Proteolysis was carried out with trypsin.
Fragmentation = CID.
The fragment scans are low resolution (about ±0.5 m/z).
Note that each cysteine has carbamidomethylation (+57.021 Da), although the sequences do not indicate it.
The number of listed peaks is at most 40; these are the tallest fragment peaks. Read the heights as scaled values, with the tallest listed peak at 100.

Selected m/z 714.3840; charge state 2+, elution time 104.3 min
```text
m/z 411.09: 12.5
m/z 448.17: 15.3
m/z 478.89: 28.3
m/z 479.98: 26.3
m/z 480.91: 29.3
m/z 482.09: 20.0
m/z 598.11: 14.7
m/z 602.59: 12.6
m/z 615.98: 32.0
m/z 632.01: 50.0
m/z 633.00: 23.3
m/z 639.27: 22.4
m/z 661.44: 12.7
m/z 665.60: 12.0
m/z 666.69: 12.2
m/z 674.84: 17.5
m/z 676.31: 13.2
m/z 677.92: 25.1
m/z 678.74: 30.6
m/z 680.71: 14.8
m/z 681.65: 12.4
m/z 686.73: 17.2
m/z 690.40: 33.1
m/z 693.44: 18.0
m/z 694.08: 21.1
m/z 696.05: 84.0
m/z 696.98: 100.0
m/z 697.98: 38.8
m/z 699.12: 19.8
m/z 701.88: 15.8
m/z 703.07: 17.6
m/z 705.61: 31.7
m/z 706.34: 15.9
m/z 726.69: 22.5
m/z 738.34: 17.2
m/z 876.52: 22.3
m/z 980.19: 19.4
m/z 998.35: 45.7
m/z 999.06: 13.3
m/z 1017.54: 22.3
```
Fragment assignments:
| m/z | ion |
|---|---|
| 448.17 | y(4) |
| 690.40 | y(6) +LE |
| 1017.54 | y(9) +VEV |
| 411.09 | b(4) |
| 639.27 | b(6) +VE |
| 738.34 | b(7) +V |
| 705.61 | precursor-H2O++ |
Plausible peptides:
1. [Gln->pyro-Glu]-QEAVVEVLESLTK, 90%
PTMs: cyclisation to pyroglutamate on the N-terminus
Molecular formula: C63H106N14O23
Calculated mass: 1426.7555 Da
Intensity explained: 15%
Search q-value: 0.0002
Neutral mass: 1426.753 Da